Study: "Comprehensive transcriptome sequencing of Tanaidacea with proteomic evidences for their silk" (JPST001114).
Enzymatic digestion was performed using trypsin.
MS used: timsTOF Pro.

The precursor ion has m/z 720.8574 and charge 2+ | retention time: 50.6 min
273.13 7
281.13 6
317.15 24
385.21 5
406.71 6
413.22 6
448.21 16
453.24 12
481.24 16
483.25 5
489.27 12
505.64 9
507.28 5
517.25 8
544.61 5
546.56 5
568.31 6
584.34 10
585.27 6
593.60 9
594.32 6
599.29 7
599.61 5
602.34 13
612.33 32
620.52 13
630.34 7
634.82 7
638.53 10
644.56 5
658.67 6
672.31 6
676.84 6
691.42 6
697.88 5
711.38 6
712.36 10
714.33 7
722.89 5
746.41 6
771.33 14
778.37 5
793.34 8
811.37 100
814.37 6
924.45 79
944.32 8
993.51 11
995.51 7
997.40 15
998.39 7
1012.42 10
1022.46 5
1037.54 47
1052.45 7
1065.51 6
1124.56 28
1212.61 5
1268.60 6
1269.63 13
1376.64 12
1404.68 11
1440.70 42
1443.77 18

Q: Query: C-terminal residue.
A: Glutamine, Q.

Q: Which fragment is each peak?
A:
448.21 y4
517.25 b6
585.27 y5
612.33 b7-18
630.34 b7
634.82 y12^2
676.84 y13-17^2
712.36 parent-17^2
714.33 y6
793.34 y7-18
811.37 y7
924.45 y8
993.51 b10
1037.54 y9
1124.56 y10
1268.60 y12
1440.70 parent

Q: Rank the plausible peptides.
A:
- ATGSSILPEHPGFQ | high

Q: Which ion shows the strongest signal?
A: The ion y7 gives the peak at m/z 811.37; it corresponds to the last 7 residues (PEHPGFQ), charge 1+.